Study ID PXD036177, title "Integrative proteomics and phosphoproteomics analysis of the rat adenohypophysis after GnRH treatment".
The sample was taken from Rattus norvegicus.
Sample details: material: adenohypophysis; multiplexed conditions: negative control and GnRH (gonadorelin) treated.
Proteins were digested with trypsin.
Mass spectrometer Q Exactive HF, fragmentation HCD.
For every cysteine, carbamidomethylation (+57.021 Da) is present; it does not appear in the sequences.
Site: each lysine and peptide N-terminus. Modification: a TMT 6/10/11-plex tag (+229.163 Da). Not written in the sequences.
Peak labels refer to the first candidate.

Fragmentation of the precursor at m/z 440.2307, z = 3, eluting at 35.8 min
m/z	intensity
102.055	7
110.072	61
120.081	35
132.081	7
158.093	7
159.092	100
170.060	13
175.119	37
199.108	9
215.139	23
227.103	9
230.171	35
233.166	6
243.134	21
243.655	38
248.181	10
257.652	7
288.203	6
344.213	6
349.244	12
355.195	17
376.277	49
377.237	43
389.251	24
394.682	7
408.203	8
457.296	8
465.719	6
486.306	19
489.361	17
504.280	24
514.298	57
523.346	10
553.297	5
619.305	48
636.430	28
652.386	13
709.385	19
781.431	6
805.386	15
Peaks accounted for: {"175.12": "y(1) +R", "288.20": "y(2) +I", "389.25": "y(3) +T", "504.28": "y(4) +D", "619.31": "y(5) +D", "805.39": "y(6) +W", "377.24": "b(1) +F", "514.30": "b(2) +H", "257.65": "b(2)²⁺", "408.20": "b(4)²⁺ +WD", "465.72": "b(5)²⁺ +D", "158.09": "y(1)-NH3", "394.68": "y(6)-NH3²⁺", "349.24": "a(1)", "486.31": "a(2)", "215.14": "int. TI", "110.07": "imm. H", "120.08": "imm. F", "159.09": "imm. W", "230.17": "whole tag"}
Proposed sequence: FHWDDTIR (confidence 0.99)
Chemical formula: C58[13C]4H88N15[15N]O16
Calculated monoisotopic mass: 1317.6669 Da
Precursor error: +2.6 ppm
Bond coverage: 7 of 7
Protein match: Ubinuclein-2 (Ubn2, D4A666)
Location: 589-596
Species: Rattus norvegicus
Observed mass: 1317.670 Da
Order not shown by the fragments: none